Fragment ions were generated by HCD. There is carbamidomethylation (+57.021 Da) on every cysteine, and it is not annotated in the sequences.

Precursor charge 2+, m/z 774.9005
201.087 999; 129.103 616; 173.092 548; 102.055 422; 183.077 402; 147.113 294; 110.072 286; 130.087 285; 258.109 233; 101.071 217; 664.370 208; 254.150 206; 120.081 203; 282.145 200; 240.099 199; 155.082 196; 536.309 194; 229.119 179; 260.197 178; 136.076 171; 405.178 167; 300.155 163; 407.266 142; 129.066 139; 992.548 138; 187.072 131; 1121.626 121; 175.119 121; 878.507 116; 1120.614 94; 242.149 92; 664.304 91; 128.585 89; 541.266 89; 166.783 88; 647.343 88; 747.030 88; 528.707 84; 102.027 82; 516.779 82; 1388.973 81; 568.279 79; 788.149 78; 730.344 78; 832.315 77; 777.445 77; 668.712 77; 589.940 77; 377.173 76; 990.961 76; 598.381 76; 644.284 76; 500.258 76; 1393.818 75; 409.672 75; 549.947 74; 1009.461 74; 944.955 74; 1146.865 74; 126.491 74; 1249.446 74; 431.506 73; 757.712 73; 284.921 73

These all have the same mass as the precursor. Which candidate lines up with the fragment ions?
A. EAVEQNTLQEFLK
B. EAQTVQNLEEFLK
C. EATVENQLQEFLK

EAVEQNTLQEFLK (A).

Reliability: 0.99
Annotated peaks: 101.071 Imm-Q, 102.055 a1, 120.081 Imm-F, 129.103 y1-H2O, 130.087 y1-NH3, 147.113 y1, 173.092 a2, 183.077 b2-H2O, 201.087 b2, 229.119 int VE, 240.099 int EQ-H2O, 242.149 int LQ, 258.109 int EQ, 260.197 y2, 282.145 b3-H2O, 300.155 b3, 405.178 int QEF, 407.266 y3, 536.309 y4, 647.343 y5-NH3, 664.370 y5, 777.445 y6, 878.507 y7, 992.548 y8, 1120.614 y9, 1121.626 y9 isotope